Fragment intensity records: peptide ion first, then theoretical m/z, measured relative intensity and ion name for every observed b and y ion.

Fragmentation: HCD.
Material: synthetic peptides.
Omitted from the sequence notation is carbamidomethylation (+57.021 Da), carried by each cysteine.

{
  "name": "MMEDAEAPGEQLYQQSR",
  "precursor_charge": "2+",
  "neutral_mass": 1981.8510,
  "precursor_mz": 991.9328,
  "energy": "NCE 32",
  "peakList": [[1205.591,100,"y10"],[1276.628,25,"y11"],[1405.671,9,"y12"],[922.474,8,"y7"],[681.331,8,"y5"],[518.268,7,"y4"],[175.119,6,"y1"],[263.088,6,"b2"],[262.151,5,"y2"],[1108.538,5,"y9"],[603.299,5,"y10++"],[507.158,5,"b4"],[794.416,4,"y6"],[578.195,4,"b5"],[392.131,4,"b3"],[707.237,2,"b6"],[1476.708,2,"y13"],[390.210,2,"y3"],[638.818,2,"y11++"],[778.275,1,"b7"]]
}

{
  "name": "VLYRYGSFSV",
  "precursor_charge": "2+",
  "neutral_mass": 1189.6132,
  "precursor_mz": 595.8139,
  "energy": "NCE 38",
  "peakList": [[978.468,100,"y8"],[205.118,86,"y2"],[839.441,66,"b7"],[118.086,54,"y1"],[1091.552,30,"y9"],[532.324,29,"b4"],[986.509,27,"b8"],[213.160,26,"b2"],[1073.542,15,"b9"],[815.405,15,"y7"],[752.409,12,"b6"],[695.388,5,"b5"],[376.223,3,"b3"],[352.187,2,"y3"],[659.304,2,"y6"],[537.274,1,"b9++"]]
}

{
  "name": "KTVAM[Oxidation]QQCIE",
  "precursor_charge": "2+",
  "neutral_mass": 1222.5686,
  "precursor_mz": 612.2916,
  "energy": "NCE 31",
  "peakList": [[963.439,100,"b8"],[803.408,72,"b7"],[482.223,69,"b8++"],[148.060,68,"y1"],[261.145,60,"y2"],[402.208,49,"b7++"],[675.349,28,"b6"],[547.291,24,"b5"],[400.255,23,"b4"],[1076.523,19,"b9"],[329.218,18,"b3"],[421.175,16,"y3"],[338.178,12,"b6++"],[230.150,10,"b2"],[677.292,5,"y5"],[549.234,5,"y4"],[538.765,2,"b9++"],[274.149,2,"b5++"]]
}

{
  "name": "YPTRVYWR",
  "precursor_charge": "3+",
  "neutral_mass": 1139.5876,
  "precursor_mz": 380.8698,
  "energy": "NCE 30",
  "peakList": [[489.269,100,"y7++"],[440.743,33,"y6++"],[175.119,11,"y1"],[623.330,6,"y4"],[361.198,4,"y2"],[524.262,4,"y3"],[390.219,3,"y5++"],[617.341,3,"b5"],[261.123,1,"b2"],[309.174,1,"b5++"],[518.272,1,"b4"]]
}

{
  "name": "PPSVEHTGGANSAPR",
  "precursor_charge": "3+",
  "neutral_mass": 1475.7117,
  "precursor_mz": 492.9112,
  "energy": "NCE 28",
  "peakList": [[690.337,100,"y14++"],[729.364,33,"y8"],[544.284,22,"y5"],[641.810,21,"y13++"],[672.342,20,"y7"],[324.161,19,"b6++"],[374.685,18,"b7++"],[510.256,16,"b5"],[647.315,15,"b6"],[830.411,15,"y9"],[431.706,13,"b9++"],[415.709,13,"y9++"],[430.241,12,"y4"],[467.225,11,"b10++"],[598.294,9,"y12++"],[484.239,9,"y10++"],[175.119,7,"y1"],[615.321,7,"y6"],[272.172,6,"y2"],[403.196,6,"b8++"],[524.246,6,"b11++"],[548.760,5,"y11++"],[967.470,3,"y10"],[343.209,3,"y3"],[195.113,3,"b2"]]
}

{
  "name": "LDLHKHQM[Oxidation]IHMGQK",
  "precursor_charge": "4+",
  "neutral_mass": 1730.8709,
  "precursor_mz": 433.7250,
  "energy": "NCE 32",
  "peakList": [[147.113,100,"y1"],[464.233,85,"y11+++"],[463.233,63,"y4"],[563.268,59,"y9++"],[540.270,57,"y13+++"],[600.292,49,"y5"],[229.118,42,"b2"],[627.316,36,"y10++"],[332.193,36,"y3"],[240.134,31,"b4++"],[501.927,24,"y12+++"],[695.845,23,"y11++"],[529.262,22,"b13+++"],[300.650,22,"y5++"],[713.376,17,"y6"],[372.711,14,"b6++"],[510.258,12,"b8++"],[275.171,11,"y2"],[375.848,11,"y9+++"],[988.470,10,"y8"],[430.710,9,"y7++"]]
}

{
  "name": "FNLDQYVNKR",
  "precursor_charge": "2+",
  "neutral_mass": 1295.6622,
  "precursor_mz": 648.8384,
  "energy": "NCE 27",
  "peakList": [[262.119,100,"b2"],[922.474,74,"y7"],[518.283,64,"y8++"],[807.447,49,"y6"],[575.304,47,"y9++"],[1035.558,46,"y8"],[679.389,39,"y5"],[516.325,24,"y4"],[417.257,21,"y3"],[490.230,19,"b4"],[175.119,15,"y1"],[375.203,14,"b3"],[461.741,11,"y7++"],[404.227,9,"y6++"],[303.214,7,"y2"],[618.288,6,"b5"],[1149.601,5,"y9"],[781.352,4,"b6"],[880.420,3,"b7"]]
}